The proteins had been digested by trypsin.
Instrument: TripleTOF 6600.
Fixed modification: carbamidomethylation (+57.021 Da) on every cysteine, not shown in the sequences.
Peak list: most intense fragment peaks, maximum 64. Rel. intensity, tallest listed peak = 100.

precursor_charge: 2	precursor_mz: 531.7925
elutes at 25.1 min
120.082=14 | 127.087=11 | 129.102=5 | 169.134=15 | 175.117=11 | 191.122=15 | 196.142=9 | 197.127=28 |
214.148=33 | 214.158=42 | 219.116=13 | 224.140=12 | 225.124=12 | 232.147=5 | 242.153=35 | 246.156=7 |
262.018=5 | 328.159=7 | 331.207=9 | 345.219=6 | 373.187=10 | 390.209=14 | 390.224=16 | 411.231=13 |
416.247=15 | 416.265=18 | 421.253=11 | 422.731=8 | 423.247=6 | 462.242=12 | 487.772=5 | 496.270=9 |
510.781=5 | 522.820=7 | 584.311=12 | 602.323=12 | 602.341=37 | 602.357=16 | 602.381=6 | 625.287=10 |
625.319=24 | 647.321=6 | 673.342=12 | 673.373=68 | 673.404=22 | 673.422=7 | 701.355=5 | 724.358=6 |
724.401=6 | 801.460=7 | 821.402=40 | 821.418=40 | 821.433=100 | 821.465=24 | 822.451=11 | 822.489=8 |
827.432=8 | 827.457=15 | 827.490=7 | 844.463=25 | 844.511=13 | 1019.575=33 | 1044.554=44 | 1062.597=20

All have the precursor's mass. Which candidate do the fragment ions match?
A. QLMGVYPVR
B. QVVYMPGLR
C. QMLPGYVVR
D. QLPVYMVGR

D: QLPVYMVGR.

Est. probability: 99%
Peak assignments:
ion	m/z
y1	175.12
a2	214.16
b2-H2O	224.14
b2-NH3	225.12
y2	232.15
b2	242.15
y3	331.21
y7++	411.23
b4-NH3	421.25
y4	462.24
b5-NH3	584.31
y5	625.32
int PVYMVG	647.32
y6	724.40
y7	821.43
precursor	1062.60